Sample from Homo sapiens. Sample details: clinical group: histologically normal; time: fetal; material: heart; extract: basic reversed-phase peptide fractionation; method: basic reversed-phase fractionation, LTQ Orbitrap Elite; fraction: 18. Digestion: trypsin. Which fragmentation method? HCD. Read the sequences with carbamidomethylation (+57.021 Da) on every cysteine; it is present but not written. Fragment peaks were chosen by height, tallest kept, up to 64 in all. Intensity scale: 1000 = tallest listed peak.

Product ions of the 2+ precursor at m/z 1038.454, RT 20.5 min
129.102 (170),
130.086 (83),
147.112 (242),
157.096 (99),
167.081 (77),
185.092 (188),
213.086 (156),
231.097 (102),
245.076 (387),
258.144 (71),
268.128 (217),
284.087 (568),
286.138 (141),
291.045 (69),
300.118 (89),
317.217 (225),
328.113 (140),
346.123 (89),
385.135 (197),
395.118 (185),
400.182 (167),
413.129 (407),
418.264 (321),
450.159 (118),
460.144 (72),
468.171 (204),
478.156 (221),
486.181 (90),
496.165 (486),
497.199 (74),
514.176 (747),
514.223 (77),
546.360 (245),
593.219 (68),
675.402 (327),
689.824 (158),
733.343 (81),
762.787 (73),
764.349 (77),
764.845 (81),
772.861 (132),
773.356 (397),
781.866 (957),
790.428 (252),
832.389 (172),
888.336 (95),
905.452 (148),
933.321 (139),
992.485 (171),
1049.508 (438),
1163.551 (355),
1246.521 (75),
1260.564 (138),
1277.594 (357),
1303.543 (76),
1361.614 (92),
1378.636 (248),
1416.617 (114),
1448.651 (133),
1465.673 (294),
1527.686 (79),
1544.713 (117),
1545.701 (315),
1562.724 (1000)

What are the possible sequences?
  [Gln->pyro-Glu]-QGDETPSTNNGSDDEKTGLK 99%

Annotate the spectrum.
* 1562.724 = y(15)
* 781.866 = y(15) 2+
* 514.176 = b(5)
* 284.087 = b(3)
* 496.165 = b(5)-H2O
* 1049.508 = y(10)
* 413.129 = b(4)
* 773.356 = y(15)-NH3 2+
* 245.076 = internal-DE
* 1277.594 = y(12)
* 1163.551 = y(11)
* 675.402 = y(6)
* 418.264 = y(4)
* 1545.701 = y(15)-NH3
* 1465.673 = y(14)
* 790.428 = y(7)
* 1378.636 = y(13)
* 546.360 = y(5)
* 147.112 = y(1)
* 317.217 = y(3)
* 268.128 = internal-TPS-H2O
* 385.135 = a(4)
* 185.092 = internal-PS
* 395.118 = b(4)-H2O
* 832.389 = y(16) 2+
* 992.485 = y(9)
* 129.102 = y(1)-H2O
* 400.182 = internal-PSTN
* 689.824 = y(13) 2+
* 213.086 = internal-ET-H2O
* 905.452 = y(8)
* 286.138 = internal-TPS
* 328.113 = internal-DET-H2O
* 1260.564 = y(12)-NH3
* 1448.651 = y(14)-NH3
* 772.861 = y(15)-H2O 2+
* 1544.713 = y(15)-H2O
* 231.097 = internal-ET
* 157.096 = internal-PS-CO
* 1361.614 = y(13)-NH3
* 486.181 = a(5)
* 346.123 = internal-DET
* 130.086 = y(1)-NH3
* 733.343 = y(14) 2+
* 514.223 = internal-PSTNN
* 167.081 = internal-PS-H2O
* 258.144 = internal-EK
* 593.219 = b(6)-H2O